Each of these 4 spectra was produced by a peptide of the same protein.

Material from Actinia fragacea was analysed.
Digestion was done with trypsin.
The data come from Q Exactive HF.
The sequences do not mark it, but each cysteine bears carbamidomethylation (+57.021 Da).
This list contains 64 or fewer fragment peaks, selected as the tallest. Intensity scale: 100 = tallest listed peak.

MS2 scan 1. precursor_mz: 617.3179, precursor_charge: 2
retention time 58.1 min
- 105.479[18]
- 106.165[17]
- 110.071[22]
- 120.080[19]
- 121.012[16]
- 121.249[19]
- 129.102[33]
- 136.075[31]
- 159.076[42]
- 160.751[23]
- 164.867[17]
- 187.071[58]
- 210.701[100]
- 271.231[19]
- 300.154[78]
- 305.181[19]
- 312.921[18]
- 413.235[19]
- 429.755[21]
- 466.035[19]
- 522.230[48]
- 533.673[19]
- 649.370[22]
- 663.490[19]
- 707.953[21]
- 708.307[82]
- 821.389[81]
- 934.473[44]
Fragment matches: 522.230 -> y4; 708.307 -> y5 +W; 821.389 -> y6 +L; 934.473 -> y7 +L; 187.071 -> b2 +DA; 300.154 -> b3 +L; 413.235 -> b4 +L; 129.102 -> y1-H2O; 159.076 -> a2
Matches: {"DALLLWCQSK": 0.99}

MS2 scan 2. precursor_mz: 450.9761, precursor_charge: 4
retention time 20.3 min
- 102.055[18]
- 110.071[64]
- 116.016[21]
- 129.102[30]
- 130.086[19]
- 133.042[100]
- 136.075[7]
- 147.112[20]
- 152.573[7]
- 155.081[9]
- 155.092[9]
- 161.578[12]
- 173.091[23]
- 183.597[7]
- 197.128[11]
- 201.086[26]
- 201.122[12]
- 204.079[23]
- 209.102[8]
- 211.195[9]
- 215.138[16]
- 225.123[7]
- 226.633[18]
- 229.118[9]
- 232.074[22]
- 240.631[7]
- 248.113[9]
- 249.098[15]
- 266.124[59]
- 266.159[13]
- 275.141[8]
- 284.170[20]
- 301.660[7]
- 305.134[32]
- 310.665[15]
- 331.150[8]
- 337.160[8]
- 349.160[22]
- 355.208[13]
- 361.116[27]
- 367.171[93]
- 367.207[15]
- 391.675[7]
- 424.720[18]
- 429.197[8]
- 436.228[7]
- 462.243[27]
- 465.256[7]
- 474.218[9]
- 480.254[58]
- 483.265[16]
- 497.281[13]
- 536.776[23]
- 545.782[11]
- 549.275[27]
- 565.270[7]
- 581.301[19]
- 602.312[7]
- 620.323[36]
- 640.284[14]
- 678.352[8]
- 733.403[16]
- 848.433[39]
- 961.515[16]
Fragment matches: 147.112 -> y1 +K; 284.170 -> y2 +H; 355.208 -> y3 +A; 483.265 -> y4 +Q; 620.323 -> y5 +H; 310.665 -> y5 2+; 733.403 -> y6 +I; 367.207 -> y6 2+; 848.433 -> y7 +D; 424.720 -> y7 2+; 961.515 -> y8 +I; 545.782 -> y9 2+ +E; 581.301 -> y10 2+ +A; 266.124 -> b2 +HQ; 367.171 -> b3 +T; 480.254 -> b4 +L; 240.631 -> b4 2+; 640.284 -> b5 +C; 129.102 -> y1-H2O; 130.086 -> y1-NH3; 266.159 -> y2-H2O; 465.256 -> y4-H2O; 536.776 -> y9-H2O 2+; 248.113 -> b2-H2O; 249.098 -> b2-NH3; 349.160 -> b3-H2O; 462.243 -> b4-H2O; 173.091 -> int. AE-CO; 197.128 -> int. TL-H2O; 201.086 -> int. AE; 201.122 -> int. ID-CO; 204.079 -> int. CA-CO; 209.102 -> int. AH; 215.138 -> int. TL; 229.118 -> int. ID; 232.074 -> int. CA; 337.160 -> int. HQA; 361.116 -> int. CAE; 429.197 -> int. AEID; 474.218 -> int. HQAH; 102.055 -> Imm-E; 110.071 -> Imm-H; 133.042 -> Imm-C(cam)
Matches: {"HQTLCAEIDIHQAHK": 0.99}

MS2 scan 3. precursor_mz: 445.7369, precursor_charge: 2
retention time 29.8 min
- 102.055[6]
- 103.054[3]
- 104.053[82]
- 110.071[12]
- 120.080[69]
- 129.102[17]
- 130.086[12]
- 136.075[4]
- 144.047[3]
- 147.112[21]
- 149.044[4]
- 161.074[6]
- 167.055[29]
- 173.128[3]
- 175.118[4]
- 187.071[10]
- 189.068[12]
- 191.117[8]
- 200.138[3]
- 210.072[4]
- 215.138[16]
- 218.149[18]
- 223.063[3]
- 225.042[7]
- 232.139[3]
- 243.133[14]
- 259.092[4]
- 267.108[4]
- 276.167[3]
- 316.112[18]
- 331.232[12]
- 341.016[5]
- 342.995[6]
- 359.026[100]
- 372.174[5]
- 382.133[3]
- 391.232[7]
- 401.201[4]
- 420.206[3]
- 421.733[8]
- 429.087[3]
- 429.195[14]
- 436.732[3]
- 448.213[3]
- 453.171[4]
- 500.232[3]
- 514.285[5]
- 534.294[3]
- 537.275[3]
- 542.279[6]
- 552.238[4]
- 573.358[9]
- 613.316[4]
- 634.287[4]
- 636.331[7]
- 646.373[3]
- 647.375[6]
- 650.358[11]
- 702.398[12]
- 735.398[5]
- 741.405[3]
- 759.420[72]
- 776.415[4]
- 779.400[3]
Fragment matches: 147.112 -> y1 +K; 218.149 -> y2 +A; 331.232 -> y3 +L; 573.358 -> y5 +EL; 702.398 -> y6 +E; 759.420 -> y7 +G; 189.068 -> b2 +MG; 129.102 -> y1-H2O; 130.086 -> y1-NH3; 200.138 -> y2-H2O; 741.405 -> y7-H2O; 161.074 -> a2; 436.732 -> parent-H2O 2+; 316.112 -> int. GEE; 372.174 -> int. EEL; 429.195 -> int. GEEL; 102.055 -> Imm-E; 104.053 -> Imm-M
Matches: {"MGEELLAK": 0.99}

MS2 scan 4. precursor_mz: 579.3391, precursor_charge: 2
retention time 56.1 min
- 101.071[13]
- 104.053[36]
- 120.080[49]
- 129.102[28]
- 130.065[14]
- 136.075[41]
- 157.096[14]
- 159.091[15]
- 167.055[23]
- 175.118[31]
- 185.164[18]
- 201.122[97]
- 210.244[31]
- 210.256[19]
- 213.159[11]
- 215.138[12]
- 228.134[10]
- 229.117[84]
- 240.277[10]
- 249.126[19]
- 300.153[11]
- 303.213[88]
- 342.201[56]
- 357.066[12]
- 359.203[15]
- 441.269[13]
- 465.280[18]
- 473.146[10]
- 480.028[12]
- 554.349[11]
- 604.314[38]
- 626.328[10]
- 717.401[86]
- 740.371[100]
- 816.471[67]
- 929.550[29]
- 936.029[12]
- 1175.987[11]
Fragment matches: 175.118 -> y1 +R; 303.213 -> y2 +K; 604.314 -> y4 +WD; 717.401 -> y5 +L; 359.203 -> y5 2+; 816.471 -> y6 +V; 929.550 -> y7 +L; 465.280 -> y7 2+; 229.117 -> b2 +DL; 342.201 -> b3 +L; 441.269 -> b4 +V; 554.349 -> b5 +L; 201.122 -> a2; 185.164 -> int. LV-CO; 213.159 -> int. LV; 159.091 -> Imm-W
Matches: {"DLLVLWDKR": 0.99}

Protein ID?
Spectrin beta chain (LOC116290061, A0A6P8HCV3, Actinia tenebrosa).